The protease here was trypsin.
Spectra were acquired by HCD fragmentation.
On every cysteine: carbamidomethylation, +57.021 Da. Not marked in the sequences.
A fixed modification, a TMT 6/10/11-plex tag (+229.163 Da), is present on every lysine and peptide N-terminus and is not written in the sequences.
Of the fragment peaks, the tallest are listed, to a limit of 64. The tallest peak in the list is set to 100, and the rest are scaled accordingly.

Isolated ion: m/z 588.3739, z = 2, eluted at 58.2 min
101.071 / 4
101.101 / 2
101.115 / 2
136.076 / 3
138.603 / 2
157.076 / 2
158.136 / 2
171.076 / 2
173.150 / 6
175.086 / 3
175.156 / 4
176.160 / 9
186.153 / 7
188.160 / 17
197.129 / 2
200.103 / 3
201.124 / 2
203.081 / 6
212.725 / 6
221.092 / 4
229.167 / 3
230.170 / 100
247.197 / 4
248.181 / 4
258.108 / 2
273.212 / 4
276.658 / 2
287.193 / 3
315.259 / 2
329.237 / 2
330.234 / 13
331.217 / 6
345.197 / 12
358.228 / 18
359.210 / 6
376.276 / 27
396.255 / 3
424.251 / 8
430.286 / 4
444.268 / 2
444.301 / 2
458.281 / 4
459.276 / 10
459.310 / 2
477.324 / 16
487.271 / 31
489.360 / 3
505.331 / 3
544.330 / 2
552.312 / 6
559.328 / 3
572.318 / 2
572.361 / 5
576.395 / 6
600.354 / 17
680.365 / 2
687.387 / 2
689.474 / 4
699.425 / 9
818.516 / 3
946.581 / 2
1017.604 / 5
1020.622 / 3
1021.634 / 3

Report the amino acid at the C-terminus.
It is lysine (K).

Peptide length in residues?
Residue count: 7.

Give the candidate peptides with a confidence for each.
AGELSLK (confidence 95%)

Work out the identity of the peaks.
376.276,y1
489.360,y2
576.395,y3
689.474,y4
818.516,y5
358.228,b2
487.271,b3
600.354,b4
687.387,b5
273.212,a1
330.234,a2
459.276,a3
572.361,a4
230.170,intact tag

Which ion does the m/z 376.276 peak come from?
m/z 376.276: y1, the last residue (K), charge 1+.

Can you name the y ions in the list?
y1, y2, y3, y4 and y5.

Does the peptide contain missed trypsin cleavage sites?
No.

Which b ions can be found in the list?
b2, b3, b4 and b5.